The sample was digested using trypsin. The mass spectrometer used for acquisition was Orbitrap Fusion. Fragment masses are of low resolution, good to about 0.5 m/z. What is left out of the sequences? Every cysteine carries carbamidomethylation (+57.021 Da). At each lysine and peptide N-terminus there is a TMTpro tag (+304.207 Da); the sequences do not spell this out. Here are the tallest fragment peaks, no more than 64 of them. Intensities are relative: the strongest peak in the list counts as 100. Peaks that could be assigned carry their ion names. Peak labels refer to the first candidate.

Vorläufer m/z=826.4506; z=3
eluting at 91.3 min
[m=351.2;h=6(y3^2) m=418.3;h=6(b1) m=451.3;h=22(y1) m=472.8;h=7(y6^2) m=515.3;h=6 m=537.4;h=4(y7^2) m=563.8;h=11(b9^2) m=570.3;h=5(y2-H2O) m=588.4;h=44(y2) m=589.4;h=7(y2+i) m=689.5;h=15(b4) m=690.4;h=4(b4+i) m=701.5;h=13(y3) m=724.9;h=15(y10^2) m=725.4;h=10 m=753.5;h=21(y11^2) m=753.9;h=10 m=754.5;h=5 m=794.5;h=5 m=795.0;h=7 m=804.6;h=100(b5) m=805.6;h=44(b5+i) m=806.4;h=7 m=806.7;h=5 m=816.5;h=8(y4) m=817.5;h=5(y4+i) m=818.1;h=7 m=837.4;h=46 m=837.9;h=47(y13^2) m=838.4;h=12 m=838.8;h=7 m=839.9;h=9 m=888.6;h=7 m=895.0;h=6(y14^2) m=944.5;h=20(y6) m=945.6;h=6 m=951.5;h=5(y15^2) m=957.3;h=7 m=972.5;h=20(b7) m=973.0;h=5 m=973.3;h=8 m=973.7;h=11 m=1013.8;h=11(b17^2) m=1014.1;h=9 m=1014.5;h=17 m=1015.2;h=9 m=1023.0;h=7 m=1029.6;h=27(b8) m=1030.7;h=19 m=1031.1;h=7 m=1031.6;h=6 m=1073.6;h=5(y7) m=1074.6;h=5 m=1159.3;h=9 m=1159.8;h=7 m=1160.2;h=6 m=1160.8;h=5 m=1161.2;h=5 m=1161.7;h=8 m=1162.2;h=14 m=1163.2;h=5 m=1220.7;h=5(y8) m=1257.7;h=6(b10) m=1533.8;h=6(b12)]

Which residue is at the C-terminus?
Lysine, K.

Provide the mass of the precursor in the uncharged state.
The m/z less the proton mass (1.00728), all multiplied by 3, is 2476.330 Da.

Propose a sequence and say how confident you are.
ITGLDPAGPMFEGADIHK
Posterior probability: 99%

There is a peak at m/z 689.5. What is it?
You are looking at b4 at m/z 689.5, which corresponds to the first 4 residues (ITGL), charge 1+.